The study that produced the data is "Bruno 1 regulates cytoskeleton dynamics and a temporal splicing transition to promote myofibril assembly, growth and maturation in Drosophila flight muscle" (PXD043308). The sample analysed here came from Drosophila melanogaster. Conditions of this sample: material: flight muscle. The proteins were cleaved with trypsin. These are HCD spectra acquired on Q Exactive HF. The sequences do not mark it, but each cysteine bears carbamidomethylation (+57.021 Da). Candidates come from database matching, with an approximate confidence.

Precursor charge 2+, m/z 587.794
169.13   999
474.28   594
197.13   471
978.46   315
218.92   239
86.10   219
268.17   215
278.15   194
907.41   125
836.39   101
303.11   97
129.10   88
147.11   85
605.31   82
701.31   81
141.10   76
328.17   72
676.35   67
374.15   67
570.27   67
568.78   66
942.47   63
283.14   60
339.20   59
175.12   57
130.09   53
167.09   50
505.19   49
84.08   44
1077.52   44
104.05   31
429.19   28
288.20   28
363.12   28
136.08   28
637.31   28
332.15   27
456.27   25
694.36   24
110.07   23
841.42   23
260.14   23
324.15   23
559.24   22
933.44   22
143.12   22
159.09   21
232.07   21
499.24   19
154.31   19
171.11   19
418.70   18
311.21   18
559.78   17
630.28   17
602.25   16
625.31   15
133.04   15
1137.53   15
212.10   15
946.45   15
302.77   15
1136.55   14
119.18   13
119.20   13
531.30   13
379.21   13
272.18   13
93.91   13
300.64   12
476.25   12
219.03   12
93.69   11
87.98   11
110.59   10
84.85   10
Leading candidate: PVAACAMPVMK - 99%
Modifications: only the fixed ones
Chemical formula: C50H87N13O13S3
Calculated monoisotopic mass: 1173.5708 Da
Order not fixed by the main ion series: P8-V9
Annotated peaks:
imm(K-17) 84.08
imm(M) 104.05
y1-18 129.10
y1-17 130.09
imm(C(cam)) 133.04
internal VA-28 143.12
y1 147.11
a2 169.13
internal VA 171.11
b2 197.13
internal AC 232.07
y2-18 260.14
b3 268.17
y2 278.15
internal AAC 303.11
internal MPV 328.17
b4 339.20
internal CAM 363.12
internal AACA 374.15
y7(2+) 418.70
y4-18 456.27
y4 474.28
b5 499.24
b6 570.27
y5 605.31
y6 676.35
b7 701.31
y7 836.39
y8 907.41
y9 978.46
y10 1077.52